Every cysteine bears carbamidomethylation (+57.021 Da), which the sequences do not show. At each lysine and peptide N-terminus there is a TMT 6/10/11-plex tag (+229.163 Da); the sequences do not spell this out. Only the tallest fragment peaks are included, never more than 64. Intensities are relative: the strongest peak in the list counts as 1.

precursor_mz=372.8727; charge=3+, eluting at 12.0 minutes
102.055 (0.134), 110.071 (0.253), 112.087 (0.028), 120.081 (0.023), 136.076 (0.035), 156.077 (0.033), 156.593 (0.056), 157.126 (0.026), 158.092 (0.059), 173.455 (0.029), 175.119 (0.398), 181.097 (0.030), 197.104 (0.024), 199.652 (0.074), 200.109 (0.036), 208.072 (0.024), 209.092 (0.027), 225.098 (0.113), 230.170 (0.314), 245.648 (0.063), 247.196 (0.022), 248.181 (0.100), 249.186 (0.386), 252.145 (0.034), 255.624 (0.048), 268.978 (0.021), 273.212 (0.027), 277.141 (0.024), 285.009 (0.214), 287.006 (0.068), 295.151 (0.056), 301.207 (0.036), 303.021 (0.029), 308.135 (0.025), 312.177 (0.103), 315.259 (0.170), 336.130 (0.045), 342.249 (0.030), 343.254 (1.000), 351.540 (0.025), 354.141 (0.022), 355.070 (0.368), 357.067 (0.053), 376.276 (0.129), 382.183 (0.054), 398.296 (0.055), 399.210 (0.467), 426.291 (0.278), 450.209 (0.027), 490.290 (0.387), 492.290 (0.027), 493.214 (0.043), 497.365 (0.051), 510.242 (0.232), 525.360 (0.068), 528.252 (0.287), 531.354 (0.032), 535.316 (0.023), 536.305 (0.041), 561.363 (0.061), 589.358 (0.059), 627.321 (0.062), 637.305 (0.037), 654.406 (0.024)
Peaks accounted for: [(175.12, "y1 +R"), (312.18, "y2 +H"), (156.59, "y2 2+"), (399.21, "y3 +S"), (200.11, "y3 2+"), (528.25, "y4 +E"), (627.32, "y5 +V"), (343.25, "b1 +L"), (490.29, "b2 +M[Oxidation]"), (589.36, "b3 +V"), (158.09, "y1-NH3"), (295.15, "y2-NH3"), (382.18, "y3-NH3"), (510.24, "y4-H2O"), (255.62, "y4-H2O 2+"), (426.29, "b2-CH4SO"), (525.36, "b3-CH4SO"), (654.41, "b4-CH4SO"), (315.26, "a1"), (561.36, "a3"), (351.54, "prec-CH4SO 3+"), (197.10, "SH-CO internal"), (225.10, "SH internal"), (336.13, "ESH-H2O internal"), (354.14, "ESH internal"), (102.06, "imm E"), (110.07, "imm H"), (112.09, "imm R-NH3"), (230.17, "tag ion")]
Ranked matches:
1. LM[Oxidation]VESHR | 0.99
Modified residues: oxidation on M2 | Monoisotopic mass: 1115.5960 Da | Precursor mass error: +0.2 ppm | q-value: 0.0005 | Protein: Galactokinase (GALK1, P51570) | Protein positions: 306-312 | Precursor neutral mass: 1115.596 Da | Stretches of unproven order: none

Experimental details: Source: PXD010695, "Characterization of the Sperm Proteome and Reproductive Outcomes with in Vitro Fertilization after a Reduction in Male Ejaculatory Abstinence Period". Sampled organism(s): Homo sapiens. Conditions of this sample: material: sperm from semen; clinical group: normal. Digestion was done with trypsin. Instrument: Orbitrap Fusion (fragmentation by HCD).